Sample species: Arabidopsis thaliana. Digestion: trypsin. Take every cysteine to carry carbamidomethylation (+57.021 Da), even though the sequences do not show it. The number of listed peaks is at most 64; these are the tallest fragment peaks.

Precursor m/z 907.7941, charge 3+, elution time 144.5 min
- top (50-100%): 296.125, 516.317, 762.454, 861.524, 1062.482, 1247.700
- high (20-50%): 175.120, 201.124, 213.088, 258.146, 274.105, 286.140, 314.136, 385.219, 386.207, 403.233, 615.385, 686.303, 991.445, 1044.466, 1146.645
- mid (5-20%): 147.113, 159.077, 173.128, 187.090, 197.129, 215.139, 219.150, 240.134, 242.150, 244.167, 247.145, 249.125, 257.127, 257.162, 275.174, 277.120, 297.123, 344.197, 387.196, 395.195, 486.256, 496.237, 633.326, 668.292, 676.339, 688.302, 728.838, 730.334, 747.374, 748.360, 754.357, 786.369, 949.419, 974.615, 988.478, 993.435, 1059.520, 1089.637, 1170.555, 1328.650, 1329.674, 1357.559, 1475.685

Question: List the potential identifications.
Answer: ITFEGQADEAPDTVTGDIVFVLQQK
ID confidence: firm

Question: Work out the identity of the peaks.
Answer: 147.113 = y1 | 159.077 = internal TG | 173.128 = internal TV-CO | 197.129 = b2-H2O | 201.124 = internal TV | 213.088 = internal PD | 215.139 = b2 | 219.150 = internal VF-CO | 242.150 = internal LQ | 247.145 = internal VF | 249.125 = internal TF | 257.127 = internal QQ | 257.162 = y2-H2O | 258.146 = y2-NH3 | 274.105 = internal TGD | 275.174 = y2 | 277.120 = internal FE | 286.140 = internal GDI | 296.125 = internal PDT-H2O | 314.136 = internal PDT | 344.197 = b3-H2O | 385.219 = y3-H2O | 386.207 = y3-NH3 | 403.233 = y3 | 516.317 = y4 | 615.385 = y5 | 676.339 = b6 | 730.334 = b7-NH3 | 747.374 = b7 | 762.454 = y6 | 861.524 = y7 | 974.615 = y8 | 991.445 = b9 | 1044.466 = b10-H2O | 1062.482 = b10 | 1089.637 = y9 | 1146.645 = y10 | 1247.700 = y11